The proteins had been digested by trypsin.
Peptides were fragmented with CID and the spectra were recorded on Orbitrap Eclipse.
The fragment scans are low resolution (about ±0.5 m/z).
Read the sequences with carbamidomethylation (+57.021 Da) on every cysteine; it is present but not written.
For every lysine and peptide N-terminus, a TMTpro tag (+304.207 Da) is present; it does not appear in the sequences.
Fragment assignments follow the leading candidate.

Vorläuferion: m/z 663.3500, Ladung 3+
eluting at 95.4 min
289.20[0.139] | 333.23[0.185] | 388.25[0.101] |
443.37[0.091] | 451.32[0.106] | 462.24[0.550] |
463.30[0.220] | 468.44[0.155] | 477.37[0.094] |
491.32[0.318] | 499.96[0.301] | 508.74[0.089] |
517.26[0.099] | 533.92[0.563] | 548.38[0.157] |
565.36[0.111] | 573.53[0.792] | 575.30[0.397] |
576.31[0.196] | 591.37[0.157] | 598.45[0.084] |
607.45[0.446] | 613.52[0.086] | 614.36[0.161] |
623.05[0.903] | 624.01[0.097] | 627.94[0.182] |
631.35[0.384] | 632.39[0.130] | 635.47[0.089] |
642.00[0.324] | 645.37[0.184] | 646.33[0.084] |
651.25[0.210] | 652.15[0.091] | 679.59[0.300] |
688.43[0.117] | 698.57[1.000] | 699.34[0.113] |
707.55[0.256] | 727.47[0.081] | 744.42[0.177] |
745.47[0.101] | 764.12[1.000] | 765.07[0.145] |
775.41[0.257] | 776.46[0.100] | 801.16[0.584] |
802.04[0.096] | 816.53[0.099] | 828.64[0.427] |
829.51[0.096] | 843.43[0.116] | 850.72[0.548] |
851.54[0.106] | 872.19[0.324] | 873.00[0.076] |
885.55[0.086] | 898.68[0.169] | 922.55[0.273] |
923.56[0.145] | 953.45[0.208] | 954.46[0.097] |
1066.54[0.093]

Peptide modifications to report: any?
Yes, the peptide bears oxidation on M2.

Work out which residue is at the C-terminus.
It is arginine (R).

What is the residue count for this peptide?
15 residues long.

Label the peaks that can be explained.
- 333.23: y3 +SAR
- 462.24: y4 +E
- 575.30: y5 +L
- 688.43: y6 +L
- 775.41: y7 +S
- 388.25: y7++
- 922.55: y8 +F
- 565.36: b2 +LM[Oxidation]
- 953.45: b6
- 1066.54: b7 +I
- 533.92: b7++
- 607.45: b8++ +F
- 707.55: b10++ +SL
- 764.12: b11++ +L
- 828.64: b12++ +E
- 872.19: b13++ +S
- 598.45: b8-H2O++
- 642.00: b9-H2O++
- 698.57: b10-H2O++
- 463.30: y4 isotope
- 576.31: y5 isotope
- 776.46: y7 isotope
- 923.56: y8 isotope
- 954.46: b6 isotope

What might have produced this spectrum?
LM[Oxidation]DGSEIFSLLESAR
Probability correct: 0.99
Close rivals: none